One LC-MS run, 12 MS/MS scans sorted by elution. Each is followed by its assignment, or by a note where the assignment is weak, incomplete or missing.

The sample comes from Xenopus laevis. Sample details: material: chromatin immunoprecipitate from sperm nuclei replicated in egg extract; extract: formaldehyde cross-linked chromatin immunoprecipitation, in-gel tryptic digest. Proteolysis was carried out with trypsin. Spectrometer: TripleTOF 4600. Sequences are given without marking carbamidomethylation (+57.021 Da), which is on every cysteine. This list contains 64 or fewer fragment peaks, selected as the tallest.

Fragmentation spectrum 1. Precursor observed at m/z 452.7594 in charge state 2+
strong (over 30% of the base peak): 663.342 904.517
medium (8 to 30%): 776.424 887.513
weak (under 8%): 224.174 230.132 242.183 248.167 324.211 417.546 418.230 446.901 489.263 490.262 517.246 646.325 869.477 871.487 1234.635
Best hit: KISSPTGSK
How sure: likely
Fragment matches: y7 at 663.34, y8 at 776.42, b2 at 242.18, b2-H2O at 224.17, y5 at 489.26

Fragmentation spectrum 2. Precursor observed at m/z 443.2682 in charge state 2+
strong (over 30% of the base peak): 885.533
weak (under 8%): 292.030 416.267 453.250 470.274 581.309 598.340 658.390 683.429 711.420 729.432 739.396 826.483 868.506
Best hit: RALEQIR
How sure: very likely
Calculated monoisotopic mass: 884.5192 Da
Residues the ladder does not order: L3-E4
Fragment matches: precursor at 885.53, y6 at 729.43, b5 at 598.34, b4 at 470.27, a6 at 683.43, y5 at 658.39, y3 at 416.27, b4-NH3 at 453.25, b6 at 711.42, b5-NH3 at 581.31

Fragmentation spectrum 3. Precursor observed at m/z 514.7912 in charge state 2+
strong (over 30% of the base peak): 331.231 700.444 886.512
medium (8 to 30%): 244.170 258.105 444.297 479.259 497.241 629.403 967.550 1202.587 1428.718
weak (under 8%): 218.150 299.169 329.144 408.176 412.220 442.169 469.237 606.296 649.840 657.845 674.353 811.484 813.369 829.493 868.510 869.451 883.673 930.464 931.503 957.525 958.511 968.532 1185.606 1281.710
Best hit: AAGEANAILAK
How sure: near certain
Calculated monoisotopic mass: 1027.5662 Da
Residues the ladder does not order: N6-I8, A10-K11
Fragment matches: y9 at 886.51, y7 at 700.44, y3 at 331.23, y6 at 629.40, y2 at 218.15, b4 at 329.14, y8 at 829.49, y9-H2O at 868.51, y10 at 957.53, y8-H2O at 811.48

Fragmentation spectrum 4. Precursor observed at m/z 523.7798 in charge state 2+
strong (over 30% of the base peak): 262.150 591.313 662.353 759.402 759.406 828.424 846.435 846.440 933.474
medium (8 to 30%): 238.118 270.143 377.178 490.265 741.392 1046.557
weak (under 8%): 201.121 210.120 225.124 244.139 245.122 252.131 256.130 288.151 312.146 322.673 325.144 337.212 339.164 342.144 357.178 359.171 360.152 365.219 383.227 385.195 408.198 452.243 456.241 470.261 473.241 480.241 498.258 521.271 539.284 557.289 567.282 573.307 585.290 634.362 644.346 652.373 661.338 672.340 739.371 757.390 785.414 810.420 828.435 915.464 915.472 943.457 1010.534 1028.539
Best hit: no peptide assigned

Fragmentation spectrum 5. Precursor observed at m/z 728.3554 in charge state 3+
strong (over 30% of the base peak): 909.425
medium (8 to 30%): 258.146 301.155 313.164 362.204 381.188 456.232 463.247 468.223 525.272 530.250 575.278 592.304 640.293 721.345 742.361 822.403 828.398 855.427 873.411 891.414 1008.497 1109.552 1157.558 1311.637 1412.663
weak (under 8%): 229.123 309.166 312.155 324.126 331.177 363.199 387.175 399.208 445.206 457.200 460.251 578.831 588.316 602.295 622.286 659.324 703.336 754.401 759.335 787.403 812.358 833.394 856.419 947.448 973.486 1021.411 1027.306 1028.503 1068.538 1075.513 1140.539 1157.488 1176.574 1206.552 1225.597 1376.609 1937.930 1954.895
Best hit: EVTSGPSLTSDTVSTEETSQK
How sure: very likely
Calculated monoisotopic mass: 2182.0125 Da
Residues the ladder does not order: E1-V2, T3-G5, P6-L8, T9-D11, S19-K21
Fragment matches: y8 at 909.43, y6 at 721.35, y7 at 822.40, y5 at 592.30, y9 at 1008.50, b12-H2O at 1157.56, y13 at 1412.66, y4 at 463.25, y2-NH3 at 258.15, b7-H2O at 640.29, y16++ at 855.43, y5-NH3 at 575.28, y3 at 362.20, y8-H2O at 891.41, y10 at 1109.55, b3-H2O at 312.16, y6-H2O at 703.34, y19-NH3 at 1937.93, b2 at 229.12, y19 at 1954.90, y11-H2O at 1206.55

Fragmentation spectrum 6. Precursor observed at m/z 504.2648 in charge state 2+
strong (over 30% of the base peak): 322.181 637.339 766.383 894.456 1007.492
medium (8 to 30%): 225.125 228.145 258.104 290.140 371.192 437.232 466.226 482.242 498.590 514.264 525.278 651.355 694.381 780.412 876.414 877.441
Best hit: LQEISFDR
How sure: toss-up
Fragment matches: y6 at 766.38, y5 at 637.34, y7-H2O at 876.41, b3 at 371.19, b2-NH3 at 225.13, y2 at 290.14

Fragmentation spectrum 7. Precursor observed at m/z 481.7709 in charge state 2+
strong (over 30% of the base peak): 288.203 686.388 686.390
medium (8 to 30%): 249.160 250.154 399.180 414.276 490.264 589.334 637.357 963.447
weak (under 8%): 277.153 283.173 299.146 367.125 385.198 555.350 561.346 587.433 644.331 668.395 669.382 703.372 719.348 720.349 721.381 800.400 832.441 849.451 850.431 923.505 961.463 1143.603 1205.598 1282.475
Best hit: LYPVSDLR
How sure: near certain
Calculated monoisotopic mass: 961.5233 Da
Residues the ladder does not order: S5-D6, L7-R8
Fragment matches: y6 at 686.39, y2 at 288.20, a2 at 249.16, y4 at 490.26, y5 at 589.33, b2 at 277.15, y7 at 849.45

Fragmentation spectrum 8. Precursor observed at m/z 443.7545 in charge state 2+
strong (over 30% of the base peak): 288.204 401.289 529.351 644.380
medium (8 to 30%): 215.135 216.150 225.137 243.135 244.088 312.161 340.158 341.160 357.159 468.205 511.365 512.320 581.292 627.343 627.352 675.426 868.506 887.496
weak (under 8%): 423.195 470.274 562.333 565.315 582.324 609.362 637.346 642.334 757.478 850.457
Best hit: ELDQLLR
How sure: likely
Fragment matches: y5 at 644.38, y4 at 529.35, y3 at 401.29, y2 at 288.20, y4-NH3 at 512.32, y5-NH3 at 627.34, b4-H2O at 468.21, b5-H2O at 581.29, b2 at 243.14

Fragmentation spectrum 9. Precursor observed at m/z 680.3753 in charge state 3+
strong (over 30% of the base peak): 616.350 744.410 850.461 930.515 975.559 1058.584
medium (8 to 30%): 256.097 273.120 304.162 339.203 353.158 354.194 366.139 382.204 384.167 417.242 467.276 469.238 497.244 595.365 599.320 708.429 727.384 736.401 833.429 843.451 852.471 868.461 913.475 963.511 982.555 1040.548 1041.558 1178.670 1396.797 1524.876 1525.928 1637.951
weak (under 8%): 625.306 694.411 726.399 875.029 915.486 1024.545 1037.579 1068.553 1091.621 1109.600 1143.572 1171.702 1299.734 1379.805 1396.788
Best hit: EGSQLKPQIQSVQQAIER
How sure: very likely
Calculated monoisotopic mass: 2038.0807 Da
Residues the ladder does not order: E1-Q4, S11-V12, Q14-A15, E17-R18
Fragment matches: y8 at 930.52, y6 at 744.41, y5 at 616.35, y9 at 1058.58, b8-H2O at 850.46, y13 at 1524.88, y2 at 304.16, y6-NH3 at 727.38, internal GSQ at 273.12, y3 at 417.24, b5-H2O at 497.24, b8 at 868.46, b9-H2O at 963.51, y5-NH3 at 599.32, y9-NH3 at 1041.56, y8-NH3 at 913.48, y9-H2O at 1040.55, b3-H2O at 256.10, y14 at 1637.95, y6-H2O at 726.40, y11 at 1299.73, b10 at 1109.60, y12 at 1396.79

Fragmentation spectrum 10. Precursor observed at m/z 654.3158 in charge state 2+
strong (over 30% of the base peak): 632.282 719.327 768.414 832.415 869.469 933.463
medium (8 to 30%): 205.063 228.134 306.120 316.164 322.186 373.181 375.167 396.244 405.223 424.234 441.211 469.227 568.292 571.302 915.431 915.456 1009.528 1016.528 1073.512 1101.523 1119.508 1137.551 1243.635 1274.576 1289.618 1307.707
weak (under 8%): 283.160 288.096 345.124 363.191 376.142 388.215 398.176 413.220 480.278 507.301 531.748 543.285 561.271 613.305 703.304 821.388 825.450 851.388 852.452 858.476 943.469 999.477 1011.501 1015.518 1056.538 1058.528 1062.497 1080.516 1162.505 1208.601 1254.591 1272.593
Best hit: GLGM[Oxidation]TLSYM[Oxidation]FR
How sure: near certain
Calculated monoisotopic mass: 1306.6050 Da
Residues the ladder does not order: G1-G3, F10-R11
Fragment matches: y5 at 719.33, y7 at 933.46, y6 at 832.42, y4 at 632.28, y4-CH4SO at 568.29, y9-CH4SO at 1073.51, y7-H2O at 915.43, b3 at 228.13, y3-CH4SO at 405.22, y3 at 469.23, internal GM[Oxidation] at 205.06, b6-H2O at 571.30, b4 at 375.17, y9-H2O at 1119.51, y2 at 322.19, y8-H2O++ at 531.75, b8-H2O at 821.39

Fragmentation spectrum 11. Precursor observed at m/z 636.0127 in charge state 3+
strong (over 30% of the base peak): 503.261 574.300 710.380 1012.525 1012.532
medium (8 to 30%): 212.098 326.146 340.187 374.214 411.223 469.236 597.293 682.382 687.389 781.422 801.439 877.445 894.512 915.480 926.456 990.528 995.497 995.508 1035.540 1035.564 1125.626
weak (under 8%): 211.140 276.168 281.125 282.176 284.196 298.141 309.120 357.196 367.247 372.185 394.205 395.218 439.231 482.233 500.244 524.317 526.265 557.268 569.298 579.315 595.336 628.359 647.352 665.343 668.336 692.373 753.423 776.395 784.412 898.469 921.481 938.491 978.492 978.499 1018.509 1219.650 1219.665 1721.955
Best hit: IAPLEEGALPNNLAEAQR
How sure: near certain
Calculated monoisotopic mass: 1904.9956 Da
Residues the ladder does not order: I1-P3, L4-E5, E6-G7, A16-R18
Fragment matches: y5 at 574.30, y9 at 1012.53, b7 at 710.38, y4 at 503.26, b8 at 781.42, internal PLEEGA at 597.29, y7 at 801.44, b9 at 894.51, y3 at 374.21, y8 at 915.48, y9-NH3 at 995.50, y6 at 687.39, a7 at 682.38, internal PLEE at 469.24, y10 at 1125.63, b7-H2O at 692.37, a8 at 753.42, b3 at 282.18, y5-NH3 at 557.27, b5 at 524.32, b12 at 1219.65, y7-NH3 at 784.41, y3-NH3 at 357.20

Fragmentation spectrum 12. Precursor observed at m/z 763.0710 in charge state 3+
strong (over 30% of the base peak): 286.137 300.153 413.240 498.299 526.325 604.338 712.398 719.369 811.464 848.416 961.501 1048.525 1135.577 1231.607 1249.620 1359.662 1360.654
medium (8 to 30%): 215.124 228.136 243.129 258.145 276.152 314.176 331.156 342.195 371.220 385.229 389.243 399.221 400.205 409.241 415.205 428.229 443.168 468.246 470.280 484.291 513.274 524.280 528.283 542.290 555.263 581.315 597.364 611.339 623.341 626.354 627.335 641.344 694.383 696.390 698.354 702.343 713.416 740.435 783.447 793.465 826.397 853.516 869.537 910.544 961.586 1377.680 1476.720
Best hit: AVEILADVVQNSSLEDSQIEK
How sure: near certain
Calculated monoisotopic mass: 2286.1591 Da
Residues the ladder does not order: A1-E3, N11-S12, S17-Q18, E20-K21
Fragment matches: b3 at 300.15, y7 at 848.42, y8 at 961.50, y9 at 1048.53, y11 at 1249.62, y5 at 604.34, y6 at 719.37, b4 at 413.24, b11-NH3 at 1135.58, b8 at 811.46, b7 at 712.40, y11-H2O at 1231.61, y12-NH3 at 1360.65, b5 at 526.33, y12-H2O at 1359.66, y12 at 1377.68, b6 at 597.36, y13 at 1476.72, y2-H2O at 258.15, b8-H2O at 793.47, b7-H2O at 694.38, b9 at 910.54, internal VQ at 228.14, y3 at 389.24, internal DVV at 314.18, y6-NH3 at 702.34, y2 at 276.15